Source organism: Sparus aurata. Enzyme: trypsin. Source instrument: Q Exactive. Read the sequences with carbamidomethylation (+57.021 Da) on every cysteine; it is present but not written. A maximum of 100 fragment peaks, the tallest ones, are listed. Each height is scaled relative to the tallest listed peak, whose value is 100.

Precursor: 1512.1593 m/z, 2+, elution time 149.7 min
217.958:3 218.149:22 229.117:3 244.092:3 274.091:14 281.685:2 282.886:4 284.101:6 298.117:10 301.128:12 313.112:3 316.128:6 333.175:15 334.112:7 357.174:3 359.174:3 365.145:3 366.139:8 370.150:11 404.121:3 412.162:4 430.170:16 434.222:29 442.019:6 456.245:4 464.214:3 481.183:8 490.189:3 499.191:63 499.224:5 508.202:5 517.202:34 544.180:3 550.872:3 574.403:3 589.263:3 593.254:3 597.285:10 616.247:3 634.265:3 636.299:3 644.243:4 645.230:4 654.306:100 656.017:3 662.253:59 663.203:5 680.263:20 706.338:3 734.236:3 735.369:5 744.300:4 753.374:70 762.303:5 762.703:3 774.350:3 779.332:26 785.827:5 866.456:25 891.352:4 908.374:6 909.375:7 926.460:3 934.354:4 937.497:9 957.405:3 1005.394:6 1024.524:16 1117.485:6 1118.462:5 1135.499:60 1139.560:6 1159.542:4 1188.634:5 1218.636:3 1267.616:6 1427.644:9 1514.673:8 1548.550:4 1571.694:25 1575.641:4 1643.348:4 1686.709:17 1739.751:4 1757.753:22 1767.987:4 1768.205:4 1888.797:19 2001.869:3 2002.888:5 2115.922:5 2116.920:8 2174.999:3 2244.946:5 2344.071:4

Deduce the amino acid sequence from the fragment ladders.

The neutral mass calculated from the precursor m/z 1512.1593 and charge 2+ is 3022.304 Da.

From the C-terminus, the y series, with water plus one proton (19.018) as its origin:
y2 218.149: +199.131 = a gap that may be A + K (this step gives no order)
y3 333.175: +115.026 = D
y4 434.222: +101.047 = T
y5 597.285: +163.063 = Y
y6 654.306: +57.021 = G
y7 753.374: +99.068 = V
y8 866.456: +113.082 = L/I
y9 937.497: +71.041 = A
y10 1024.524: +87.027 = S
y11 1139.560: +115.036 = D
y12 1267.616: +128.056 = Q
y13 1427.644: +160.028 = C(+57.02)
y14 1514.673: +87.029 = S
y15 1571.694: +57.021 = G
y16 1686.709: +115.015 = D
y17 1757.753: +71.044 = A
y18 1888.797: +131.044 = M
y19 2001.869: +113.072 = L/I
y20 2115.922: +114.053 = N
y21 2244.946: +129.024 = E
From the last y ion to the intact peptide (MH+): 778.37 = an open gap

b ladder as read from the N-terminus, with a proton (1.007) as the base:
b2 316.128: +315.121 = a gap that may be E + W (this step gives no order)
b3 430.170: +114.042 = N
b4 517.202: +87.032 = S
b5 680.263: +163.061 = Y
b6 779.332: +99.069 = V
b7 908.374: +129.042 = E
b9 1135.499: +227.125 = a gap that may be A + R, or L/I + N, or Q + V (this step gives no order)

These singly charged ions give only part of the sequence: <gap 315.121>NSYVENLMADGSCQDSALVGYTD<gap 199.131>. Any L could be I.

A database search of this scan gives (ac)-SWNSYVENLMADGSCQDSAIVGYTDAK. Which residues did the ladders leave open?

(ac)-SW weighs 315.122, for the gap of 315.121.
AK weighs 199.132, for the gap of 199.131.
The peptide's calculated mass is 3022.296 Da.

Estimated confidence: 0.99
Interpreted peaks: 218.149 y2 +AK, 333.175 y3 +D, 434.222 y4 +T, 597.285 y5 +Y, 654.306 y6 +G, 753.374 y7 +V, 866.456 y8 +I, 937.497 y9 +A, 1024.524 y10 +S, 1139.560 y11 +D, 1267.616 y12 +Q, 1427.644 y13 +C, 1514.673 y14 +S, 1571.694 y15 +G, 1686.709 y16 +D, 1757.753 y17 +A, 1888.797 y18 +M, 2001.869 y19 +L, 2115.922 y20 +N, 2244.946 y21 +E, 316.128 b2 +(ac)-SW, 430.170 b3 +N, 517.202 b4 +S, 680.263 b5 +Y, 779.332 b6 +V, 908.374 b7 +E, 1135.499 b9 +NL, 636.299 y6-H2O, 735.369 y7-H2O, 1739.751 y17-H2O, 298.117 b2-H2O, 412.162 b3-H2O, 499.191 b4-H2O, 662.253 b5-H2O, 762.303 b6-NH3, 891.352 b7-NH3, 1005.394 b8-NH3, 1117.485 b9-H2O, 229.117 int VE, 244.092 int EN, 301.128 int WN, 357.174 int ENL, 359.174 int NLM, 365.145 int NSY, 404.121 int CQD, 456.245 int VENL, 464.214 int NSYV, 909.375 b7 isotope, 2002.888 y19 isotope, 2116.920 y20 isotope